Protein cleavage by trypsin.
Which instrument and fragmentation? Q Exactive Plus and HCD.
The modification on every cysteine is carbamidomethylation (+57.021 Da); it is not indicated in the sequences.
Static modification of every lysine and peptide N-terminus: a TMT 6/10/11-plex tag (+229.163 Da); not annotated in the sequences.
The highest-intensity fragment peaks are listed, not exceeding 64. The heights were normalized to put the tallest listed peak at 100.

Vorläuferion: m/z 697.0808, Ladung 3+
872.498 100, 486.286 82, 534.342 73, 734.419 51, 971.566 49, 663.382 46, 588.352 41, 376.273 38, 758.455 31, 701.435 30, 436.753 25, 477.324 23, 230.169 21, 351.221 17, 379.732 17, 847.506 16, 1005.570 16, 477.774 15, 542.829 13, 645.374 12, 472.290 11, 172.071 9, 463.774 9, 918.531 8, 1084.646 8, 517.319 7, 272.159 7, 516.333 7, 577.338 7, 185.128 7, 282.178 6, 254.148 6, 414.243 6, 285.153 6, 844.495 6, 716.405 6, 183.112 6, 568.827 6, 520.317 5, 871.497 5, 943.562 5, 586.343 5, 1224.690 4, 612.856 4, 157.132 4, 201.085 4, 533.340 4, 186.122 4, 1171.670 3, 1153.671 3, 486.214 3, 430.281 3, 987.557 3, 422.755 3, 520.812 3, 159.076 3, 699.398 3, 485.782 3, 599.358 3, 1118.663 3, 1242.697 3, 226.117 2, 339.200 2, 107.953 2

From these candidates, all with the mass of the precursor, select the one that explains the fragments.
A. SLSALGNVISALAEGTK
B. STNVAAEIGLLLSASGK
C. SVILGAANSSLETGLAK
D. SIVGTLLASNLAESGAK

Answer: A (SLSALGNVISALAEGTK).

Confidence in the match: 0.99
What each peak is: 157.132 internal-AL-CO, 159.076 internal-SA, 172.071 internal-GN, 185.128 internal-AL, 201.085 internal-AE, 230.169 cleaved tag, 254.148 internal-LSA-H2O, 272.159 internal-LSA, 285.153 internal-LGN, 376.273 y1, 430.281 b2, 477.324 y2, 516.333 y3-H2O, 517.319 b3, 534.342 y3, 588.352 b4, 645.374 y4-H2O, 663.382 y4, 701.435 b5, 716.405 y5-H2O, 734.419 y5, 758.455 b6, 847.506 y6, 872.498 b7, 918.531 y7, 971.566 b8, 987.557 y8-H2O, 1005.570 y8, 1084.646 b9, 1118.663 y9, 1153.671 b10-H2O, 1171.670 b10